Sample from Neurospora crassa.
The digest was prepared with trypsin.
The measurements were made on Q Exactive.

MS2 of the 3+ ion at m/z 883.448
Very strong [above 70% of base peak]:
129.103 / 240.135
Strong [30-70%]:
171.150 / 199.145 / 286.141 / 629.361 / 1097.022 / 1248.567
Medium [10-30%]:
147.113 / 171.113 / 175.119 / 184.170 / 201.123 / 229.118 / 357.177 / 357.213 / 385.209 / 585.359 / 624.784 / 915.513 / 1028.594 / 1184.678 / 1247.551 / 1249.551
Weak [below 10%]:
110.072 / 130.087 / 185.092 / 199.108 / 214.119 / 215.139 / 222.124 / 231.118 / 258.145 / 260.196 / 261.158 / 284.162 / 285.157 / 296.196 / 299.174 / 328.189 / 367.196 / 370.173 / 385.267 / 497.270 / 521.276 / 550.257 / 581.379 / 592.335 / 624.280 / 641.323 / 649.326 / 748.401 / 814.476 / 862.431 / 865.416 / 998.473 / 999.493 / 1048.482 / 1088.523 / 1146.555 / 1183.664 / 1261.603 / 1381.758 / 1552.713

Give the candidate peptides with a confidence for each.
VVEKPTSQNLGPHDFHNVQC(cam)TIK
ID confidence: very high, 99%
Could also be: none

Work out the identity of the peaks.
110.072 [H immonium], 129.103 [y1-H2O], 130.087 [y1-NH3], 147.113 [y1], 171.150 [a2], 199.145 [b2], 260.196 [y2], 285.157 [int. NLG], 286.141 [int. PTS], 328.189 [b3], 357.213 [int. VEK], 521.276 [y4], 641.323 [int. PTSQNL], 649.326 [y5], 748.401 [y6], 862.431 [y7], 999.493 [y8], 1048.482 [y18^2], 1088.523 [y19-NH3^2], 1097.022 [y19^2], 1146.555 [y9], 1261.603 [y10], 1552.713 [y13]

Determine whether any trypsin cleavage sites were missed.
No, none.